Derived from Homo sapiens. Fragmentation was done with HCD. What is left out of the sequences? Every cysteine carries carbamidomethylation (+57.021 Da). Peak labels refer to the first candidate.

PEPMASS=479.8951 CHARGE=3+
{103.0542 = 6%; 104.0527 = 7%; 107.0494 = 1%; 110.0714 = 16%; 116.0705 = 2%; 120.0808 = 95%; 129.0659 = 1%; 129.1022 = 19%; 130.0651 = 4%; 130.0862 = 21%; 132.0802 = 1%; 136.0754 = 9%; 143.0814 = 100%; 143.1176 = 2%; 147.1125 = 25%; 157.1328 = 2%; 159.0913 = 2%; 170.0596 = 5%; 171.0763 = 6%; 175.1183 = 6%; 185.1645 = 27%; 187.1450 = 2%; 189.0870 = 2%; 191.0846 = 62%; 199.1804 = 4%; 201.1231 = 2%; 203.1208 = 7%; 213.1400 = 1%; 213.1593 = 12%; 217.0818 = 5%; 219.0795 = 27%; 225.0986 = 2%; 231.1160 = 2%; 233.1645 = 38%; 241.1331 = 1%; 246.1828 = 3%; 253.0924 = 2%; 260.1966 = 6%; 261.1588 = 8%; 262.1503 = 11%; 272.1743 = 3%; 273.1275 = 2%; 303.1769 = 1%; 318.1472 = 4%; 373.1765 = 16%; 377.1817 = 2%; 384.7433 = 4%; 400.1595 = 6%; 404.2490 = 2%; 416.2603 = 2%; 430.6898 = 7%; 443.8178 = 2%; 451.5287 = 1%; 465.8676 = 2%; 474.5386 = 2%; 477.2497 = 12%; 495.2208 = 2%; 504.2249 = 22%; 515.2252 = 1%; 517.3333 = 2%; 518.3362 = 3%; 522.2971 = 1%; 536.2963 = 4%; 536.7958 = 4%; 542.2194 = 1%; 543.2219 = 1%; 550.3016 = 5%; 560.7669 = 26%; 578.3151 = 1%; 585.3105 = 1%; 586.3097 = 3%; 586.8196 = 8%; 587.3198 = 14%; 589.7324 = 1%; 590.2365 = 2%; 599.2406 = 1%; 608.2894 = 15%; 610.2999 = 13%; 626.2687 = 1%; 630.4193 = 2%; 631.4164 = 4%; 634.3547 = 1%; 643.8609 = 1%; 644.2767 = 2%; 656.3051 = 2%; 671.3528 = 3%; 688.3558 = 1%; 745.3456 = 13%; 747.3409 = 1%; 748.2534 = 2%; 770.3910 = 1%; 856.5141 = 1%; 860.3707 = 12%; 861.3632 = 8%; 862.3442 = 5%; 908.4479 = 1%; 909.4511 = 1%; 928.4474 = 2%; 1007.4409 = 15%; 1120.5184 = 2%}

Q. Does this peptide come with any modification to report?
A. Modifications to report: none.

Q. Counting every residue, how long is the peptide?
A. Its length is 12 residues.

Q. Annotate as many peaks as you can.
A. {"104.05": "imm M", "110.07": "imm H", "120.08": "imm F", "129.10": "y1-H2O", "130.09": "y1-NH3", "147.11": "y1", "185.16": "int. VL-CO", "191.08": "a2", "203.12": "int. MV-CO", "213.16": "int. VL", "219.08": "b2", "225.10": "int. DH-CO", "231.12": "int. MV", "233.16": "int. LF-CO", "253.09": "int. DH", "260.20": "y2", "261.16": "int. LF", "318.15": "b3", "373.18": "y6 2+", "400.16": "int. FDH", "430.69": "y7 2+", "477.25": "y4", "495.22": "y8-H2O 2+", "504.22": "y8 2+", "560.77": "y9 2+", "608.29": "y5", "610.30": "y10 2+", "745.35": "y6", "860.37": "y7", "1007.44": "y8", "1120.52": "y9"}

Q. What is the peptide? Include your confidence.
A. SMVLFDHMGCLK (firm, 99%)